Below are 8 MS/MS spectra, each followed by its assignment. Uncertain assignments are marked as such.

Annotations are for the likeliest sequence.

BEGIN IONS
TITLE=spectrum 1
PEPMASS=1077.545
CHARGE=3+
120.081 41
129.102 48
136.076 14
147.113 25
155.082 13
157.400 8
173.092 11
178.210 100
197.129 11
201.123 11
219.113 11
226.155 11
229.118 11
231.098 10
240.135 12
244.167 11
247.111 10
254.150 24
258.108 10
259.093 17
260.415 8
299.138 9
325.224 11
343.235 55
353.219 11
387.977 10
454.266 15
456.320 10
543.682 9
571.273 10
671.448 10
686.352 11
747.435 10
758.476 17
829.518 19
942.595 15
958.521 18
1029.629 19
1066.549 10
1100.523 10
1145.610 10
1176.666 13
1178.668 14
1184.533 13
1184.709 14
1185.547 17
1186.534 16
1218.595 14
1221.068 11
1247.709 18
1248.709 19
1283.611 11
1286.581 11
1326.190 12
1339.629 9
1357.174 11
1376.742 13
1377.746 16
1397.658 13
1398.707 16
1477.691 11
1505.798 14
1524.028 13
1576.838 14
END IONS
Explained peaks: none made
Proposed sequence: no confident match

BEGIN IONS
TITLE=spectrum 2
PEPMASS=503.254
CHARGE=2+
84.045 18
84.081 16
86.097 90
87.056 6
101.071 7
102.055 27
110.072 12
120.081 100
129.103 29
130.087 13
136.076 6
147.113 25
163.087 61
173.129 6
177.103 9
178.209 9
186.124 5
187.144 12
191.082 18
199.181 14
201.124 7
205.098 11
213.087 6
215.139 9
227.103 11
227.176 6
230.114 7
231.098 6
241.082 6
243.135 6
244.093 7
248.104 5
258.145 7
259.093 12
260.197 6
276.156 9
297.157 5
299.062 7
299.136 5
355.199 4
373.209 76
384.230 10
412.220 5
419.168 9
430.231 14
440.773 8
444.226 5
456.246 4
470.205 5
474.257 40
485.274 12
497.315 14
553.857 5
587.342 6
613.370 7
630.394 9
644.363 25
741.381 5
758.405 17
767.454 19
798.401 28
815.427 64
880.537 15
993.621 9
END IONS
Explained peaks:
mz,ion
84.045,E-H2O immonium
84.081,K-NH3 immonium
86.097,L/I immonium
87.056,N immonium
102.055,E immonium
120.081,F immonium
129.103,y1-H2O+
130.087,y1-NH3+
147.113,y1+
187.144,int. IT-CO
215.139,int. IT
227.103,int. PE
258.145,y2-H2O+
276.156,y2+
355.199,y3-H2O+
373.209,y3+
456.246,y4-H2O+
474.257,y4+
587.342,y5+
644.363,y6+
741.381,y7-NH3+
758.405,y7+
798.401,y8-NH3+
815.427,y8+
Proposed sequence: [Acetyl]-FGNGITPEK via the M+1 peak
How sure: probable, 90%
Calculated mass: 1003.4975 Da

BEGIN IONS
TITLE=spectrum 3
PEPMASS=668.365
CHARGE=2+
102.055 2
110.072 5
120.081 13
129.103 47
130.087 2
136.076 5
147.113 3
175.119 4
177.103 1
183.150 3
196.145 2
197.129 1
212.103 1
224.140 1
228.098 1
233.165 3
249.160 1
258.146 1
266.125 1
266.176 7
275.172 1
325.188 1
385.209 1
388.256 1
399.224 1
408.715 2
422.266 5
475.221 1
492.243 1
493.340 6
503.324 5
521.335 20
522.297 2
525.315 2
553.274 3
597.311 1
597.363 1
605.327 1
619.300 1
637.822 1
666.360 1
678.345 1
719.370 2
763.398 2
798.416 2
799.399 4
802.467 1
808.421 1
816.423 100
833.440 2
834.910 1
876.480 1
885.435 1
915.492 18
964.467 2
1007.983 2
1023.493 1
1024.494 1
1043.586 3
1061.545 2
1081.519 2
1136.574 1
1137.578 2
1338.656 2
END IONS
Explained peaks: none made
Proposed sequence: no peptide assigned

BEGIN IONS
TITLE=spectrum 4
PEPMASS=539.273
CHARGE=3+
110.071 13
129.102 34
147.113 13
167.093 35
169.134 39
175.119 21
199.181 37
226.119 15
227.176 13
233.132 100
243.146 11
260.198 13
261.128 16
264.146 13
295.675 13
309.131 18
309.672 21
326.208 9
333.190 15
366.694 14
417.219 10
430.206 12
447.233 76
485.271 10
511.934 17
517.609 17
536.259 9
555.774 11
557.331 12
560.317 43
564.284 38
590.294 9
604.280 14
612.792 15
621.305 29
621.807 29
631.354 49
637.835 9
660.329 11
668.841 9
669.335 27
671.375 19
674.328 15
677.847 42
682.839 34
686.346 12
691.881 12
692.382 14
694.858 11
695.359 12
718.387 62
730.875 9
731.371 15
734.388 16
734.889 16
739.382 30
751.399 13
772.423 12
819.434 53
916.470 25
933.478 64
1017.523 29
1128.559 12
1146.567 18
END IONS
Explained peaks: none made
Proposed sequence: unidentified

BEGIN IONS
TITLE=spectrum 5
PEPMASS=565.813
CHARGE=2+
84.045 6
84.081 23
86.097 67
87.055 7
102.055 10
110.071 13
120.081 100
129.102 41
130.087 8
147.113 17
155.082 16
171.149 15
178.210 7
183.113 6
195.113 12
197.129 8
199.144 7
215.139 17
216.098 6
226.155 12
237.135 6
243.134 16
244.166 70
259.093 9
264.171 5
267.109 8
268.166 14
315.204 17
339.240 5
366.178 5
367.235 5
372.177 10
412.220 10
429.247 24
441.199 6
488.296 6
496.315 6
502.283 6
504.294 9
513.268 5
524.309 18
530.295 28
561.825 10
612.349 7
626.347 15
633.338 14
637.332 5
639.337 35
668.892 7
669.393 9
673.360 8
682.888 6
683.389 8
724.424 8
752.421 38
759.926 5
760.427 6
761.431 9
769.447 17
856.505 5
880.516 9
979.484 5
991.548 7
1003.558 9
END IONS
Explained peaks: none made
Proposed sequence: no reliable match

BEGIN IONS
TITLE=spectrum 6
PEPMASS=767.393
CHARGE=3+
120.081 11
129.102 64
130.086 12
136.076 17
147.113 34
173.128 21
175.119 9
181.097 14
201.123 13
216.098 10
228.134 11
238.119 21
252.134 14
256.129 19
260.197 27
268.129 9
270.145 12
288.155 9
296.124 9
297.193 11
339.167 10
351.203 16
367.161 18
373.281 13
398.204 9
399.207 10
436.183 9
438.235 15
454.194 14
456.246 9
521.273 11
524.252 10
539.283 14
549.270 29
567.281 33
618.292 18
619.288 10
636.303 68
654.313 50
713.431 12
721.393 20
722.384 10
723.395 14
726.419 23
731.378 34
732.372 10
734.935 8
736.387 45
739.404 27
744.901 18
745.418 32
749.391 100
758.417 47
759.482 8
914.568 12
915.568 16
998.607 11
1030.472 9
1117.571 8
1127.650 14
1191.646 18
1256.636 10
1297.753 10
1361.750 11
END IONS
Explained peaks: none made
Proposed sequence: none found

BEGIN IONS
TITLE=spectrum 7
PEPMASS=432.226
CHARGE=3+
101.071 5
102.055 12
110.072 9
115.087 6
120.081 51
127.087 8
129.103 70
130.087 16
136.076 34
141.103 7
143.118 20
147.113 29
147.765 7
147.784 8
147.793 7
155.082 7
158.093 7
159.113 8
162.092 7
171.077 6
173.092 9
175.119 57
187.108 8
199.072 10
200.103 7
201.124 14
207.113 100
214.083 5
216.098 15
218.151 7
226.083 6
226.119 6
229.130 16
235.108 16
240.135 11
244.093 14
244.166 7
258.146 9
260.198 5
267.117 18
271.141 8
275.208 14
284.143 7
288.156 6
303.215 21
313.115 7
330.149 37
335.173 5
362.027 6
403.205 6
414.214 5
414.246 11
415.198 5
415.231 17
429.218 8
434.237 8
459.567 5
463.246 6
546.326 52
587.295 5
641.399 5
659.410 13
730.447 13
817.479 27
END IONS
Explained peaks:
mz,ion
102.055,E immonium
120.081,F immonium
129.103,y1-H2O+
130.087,y1-NH3+
147.113,y1+
207.113,a2+
235.108,b2+
275.208,y2+
546.326,y5+
659.410,y6+
730.447,y7+
817.479,y8+
Proposed sequence: SFNESALN[Deamidated]GVKK
How sure: confident, 99%
Calculated mass: 1293.6565 Da

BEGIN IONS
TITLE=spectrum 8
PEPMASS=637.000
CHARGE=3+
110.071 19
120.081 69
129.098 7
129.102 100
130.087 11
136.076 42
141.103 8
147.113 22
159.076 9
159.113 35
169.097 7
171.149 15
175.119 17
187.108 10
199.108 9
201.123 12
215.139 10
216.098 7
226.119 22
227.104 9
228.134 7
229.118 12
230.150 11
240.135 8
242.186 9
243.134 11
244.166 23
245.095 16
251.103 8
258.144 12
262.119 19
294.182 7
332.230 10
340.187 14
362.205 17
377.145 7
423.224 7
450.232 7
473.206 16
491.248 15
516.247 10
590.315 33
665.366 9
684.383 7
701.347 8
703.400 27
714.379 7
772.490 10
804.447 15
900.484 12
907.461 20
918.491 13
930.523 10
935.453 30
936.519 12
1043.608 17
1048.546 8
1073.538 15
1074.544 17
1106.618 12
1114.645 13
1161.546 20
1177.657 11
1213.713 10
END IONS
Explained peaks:
mz,ion
120.081,F immonium
129.102,y1-H2O+
130.087,y1-NH3+
147.113,y1+
159.076,b2+
244.166,a3+
258.144,y2-NH3+
362.205,y3+
473.206,int. PM[Oxidation]ID
491.248,y4+
516.247,b5+
590.315,y5+
703.400,y6+
804.447,y7+
900.484,y8-H2O+
918.491,y8+
Proposed sequence: TGLPM[Oxidation]IDVFNTLVESQK via the M+1 peak
How sure: confident, 99%
Calculated mass: 1906.9710 Da

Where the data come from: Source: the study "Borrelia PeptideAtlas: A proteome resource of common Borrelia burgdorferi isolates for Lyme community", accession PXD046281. This sample is of Borreliella burgdorferi origin. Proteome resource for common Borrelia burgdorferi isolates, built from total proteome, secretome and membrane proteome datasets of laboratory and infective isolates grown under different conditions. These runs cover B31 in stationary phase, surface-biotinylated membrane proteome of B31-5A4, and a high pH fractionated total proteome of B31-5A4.